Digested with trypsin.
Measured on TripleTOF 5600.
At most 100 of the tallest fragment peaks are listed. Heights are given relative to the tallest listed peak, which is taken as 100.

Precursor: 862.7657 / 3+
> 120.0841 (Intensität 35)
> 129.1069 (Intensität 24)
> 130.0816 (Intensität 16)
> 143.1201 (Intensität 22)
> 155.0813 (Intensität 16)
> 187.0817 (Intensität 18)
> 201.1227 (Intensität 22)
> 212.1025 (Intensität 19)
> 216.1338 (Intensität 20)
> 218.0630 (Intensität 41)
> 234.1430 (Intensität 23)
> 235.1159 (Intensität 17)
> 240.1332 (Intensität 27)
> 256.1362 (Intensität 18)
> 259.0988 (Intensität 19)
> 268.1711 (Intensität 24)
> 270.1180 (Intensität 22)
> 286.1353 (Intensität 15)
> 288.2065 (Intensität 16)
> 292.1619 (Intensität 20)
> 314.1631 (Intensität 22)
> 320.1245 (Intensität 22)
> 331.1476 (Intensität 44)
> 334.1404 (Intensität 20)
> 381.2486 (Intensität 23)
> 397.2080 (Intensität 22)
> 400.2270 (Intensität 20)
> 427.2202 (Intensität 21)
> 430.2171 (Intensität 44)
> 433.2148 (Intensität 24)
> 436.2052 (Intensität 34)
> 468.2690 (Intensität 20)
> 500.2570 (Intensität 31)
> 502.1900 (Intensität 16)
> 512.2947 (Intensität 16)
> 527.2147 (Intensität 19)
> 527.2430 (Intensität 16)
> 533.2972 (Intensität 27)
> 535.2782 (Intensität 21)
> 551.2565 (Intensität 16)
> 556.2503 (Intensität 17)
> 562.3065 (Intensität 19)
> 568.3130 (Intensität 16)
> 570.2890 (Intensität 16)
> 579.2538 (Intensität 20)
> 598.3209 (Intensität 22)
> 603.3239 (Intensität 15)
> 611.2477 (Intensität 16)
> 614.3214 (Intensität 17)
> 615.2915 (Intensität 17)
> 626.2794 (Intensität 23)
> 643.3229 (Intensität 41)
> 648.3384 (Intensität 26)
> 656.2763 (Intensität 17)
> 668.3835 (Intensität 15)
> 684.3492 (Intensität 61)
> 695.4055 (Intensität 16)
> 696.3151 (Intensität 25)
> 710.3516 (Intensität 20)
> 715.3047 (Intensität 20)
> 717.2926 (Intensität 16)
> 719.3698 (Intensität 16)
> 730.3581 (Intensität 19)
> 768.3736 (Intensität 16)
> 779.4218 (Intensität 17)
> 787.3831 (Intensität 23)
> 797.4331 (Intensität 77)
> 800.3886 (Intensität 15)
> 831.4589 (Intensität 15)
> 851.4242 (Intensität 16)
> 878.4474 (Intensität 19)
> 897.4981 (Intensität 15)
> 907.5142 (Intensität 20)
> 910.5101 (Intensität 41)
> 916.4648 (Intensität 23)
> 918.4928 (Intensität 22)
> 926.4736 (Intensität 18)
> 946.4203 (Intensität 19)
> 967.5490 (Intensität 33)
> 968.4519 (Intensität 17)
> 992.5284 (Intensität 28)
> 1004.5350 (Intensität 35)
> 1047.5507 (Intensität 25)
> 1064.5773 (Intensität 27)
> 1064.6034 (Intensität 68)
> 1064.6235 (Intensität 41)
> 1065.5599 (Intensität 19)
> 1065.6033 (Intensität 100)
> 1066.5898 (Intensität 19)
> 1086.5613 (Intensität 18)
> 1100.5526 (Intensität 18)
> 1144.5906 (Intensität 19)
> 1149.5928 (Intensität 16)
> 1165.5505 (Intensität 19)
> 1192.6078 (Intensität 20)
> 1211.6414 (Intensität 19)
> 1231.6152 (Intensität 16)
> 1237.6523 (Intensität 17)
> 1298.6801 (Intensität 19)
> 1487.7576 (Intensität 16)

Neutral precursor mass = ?
M = (m/z − 1.00728) × 3 = 2585.275 Da.

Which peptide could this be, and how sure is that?
GC[Carbamidomethyl]IVNVSSVSGNNSFPGILSYSISK, probability 0.99

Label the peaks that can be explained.
y2-H2O at 216.1338, b2 at 218.0630, y2 at 234.1430, b3 at 331.1476, int(PGIL) at 381.2486, b4 at 430.2171, b6 at 643.3229, y6 at 684.3492, b7 at 730.3581, y7-H2O at 779.4218, y7 at 797.4331, y8 at 910.5101, b9 at 916.4648, y9 at 967.5490, y10 at 1064.6034, y12 at 1298.6801

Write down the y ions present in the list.
y2, y6, y7, y8, y9, y10 and y12.

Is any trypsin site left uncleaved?
Count: 0.